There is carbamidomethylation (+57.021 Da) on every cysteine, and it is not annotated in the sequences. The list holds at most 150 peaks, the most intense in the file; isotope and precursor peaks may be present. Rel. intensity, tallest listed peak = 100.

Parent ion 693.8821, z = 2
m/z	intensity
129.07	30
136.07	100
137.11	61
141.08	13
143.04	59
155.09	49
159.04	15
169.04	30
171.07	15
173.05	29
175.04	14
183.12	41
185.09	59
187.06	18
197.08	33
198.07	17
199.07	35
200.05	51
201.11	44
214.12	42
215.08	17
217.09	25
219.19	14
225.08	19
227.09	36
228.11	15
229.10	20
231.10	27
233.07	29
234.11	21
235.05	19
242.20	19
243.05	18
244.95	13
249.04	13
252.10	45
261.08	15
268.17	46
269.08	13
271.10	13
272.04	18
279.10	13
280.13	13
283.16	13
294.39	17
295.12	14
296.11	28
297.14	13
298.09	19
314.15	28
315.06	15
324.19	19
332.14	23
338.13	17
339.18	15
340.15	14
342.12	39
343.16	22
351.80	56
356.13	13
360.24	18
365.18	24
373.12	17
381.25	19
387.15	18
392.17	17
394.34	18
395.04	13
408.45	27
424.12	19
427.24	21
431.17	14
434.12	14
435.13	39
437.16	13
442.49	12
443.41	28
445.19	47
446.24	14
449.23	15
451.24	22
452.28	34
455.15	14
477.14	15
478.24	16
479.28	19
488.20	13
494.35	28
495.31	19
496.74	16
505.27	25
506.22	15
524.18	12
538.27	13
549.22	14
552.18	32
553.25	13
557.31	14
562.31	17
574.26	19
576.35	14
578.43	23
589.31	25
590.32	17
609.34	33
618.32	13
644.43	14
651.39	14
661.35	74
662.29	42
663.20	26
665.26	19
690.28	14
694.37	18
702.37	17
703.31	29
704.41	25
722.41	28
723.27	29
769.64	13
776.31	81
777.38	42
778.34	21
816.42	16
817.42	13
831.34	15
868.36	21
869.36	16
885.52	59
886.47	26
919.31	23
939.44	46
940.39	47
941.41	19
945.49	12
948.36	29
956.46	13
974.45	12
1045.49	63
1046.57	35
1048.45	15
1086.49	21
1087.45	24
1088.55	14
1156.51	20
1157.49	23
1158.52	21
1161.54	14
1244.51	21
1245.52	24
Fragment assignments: 155.09 y1 +K[+8.0142], 268.17 y2 +I, 381.25 y3 +I, 494.35 y4 +L, 609.34 y5 +D, 722.41 y6 +I, 885.52 y7 +Y, 1045.49 y8 +C, 143.04 b2 +AA, 214.12 b3 +A, 342.12 b4 +Q, 665.26 b6 +CY, 324.19 b4-H2O, 314.15 a4, 136.07 imm Y, 886.47 y7 iso1, 1046.57 y8 iso1
Likeliest peptide: AAAQCYIDLIIK[+8.0142]
Assignment confidence: 99%
Modifications: a heavy SILAC label on K12; Error: +2.0 ppm; Explained intensity: 19%; Backbone bonds with an ion: 10 of 11; From protein: Coatomer subunit beta (COPB1, P53618); Taxon: Homo sapiens; Neutral mass: 1385.750 Da

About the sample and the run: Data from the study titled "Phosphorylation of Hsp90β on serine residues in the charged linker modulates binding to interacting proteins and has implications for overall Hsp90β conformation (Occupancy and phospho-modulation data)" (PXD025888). This one is from Homo sapiens. Which instrument? Orbitrap Fusion. Low-resolution MS/MS; allow 0.5 m/z on fragment masses.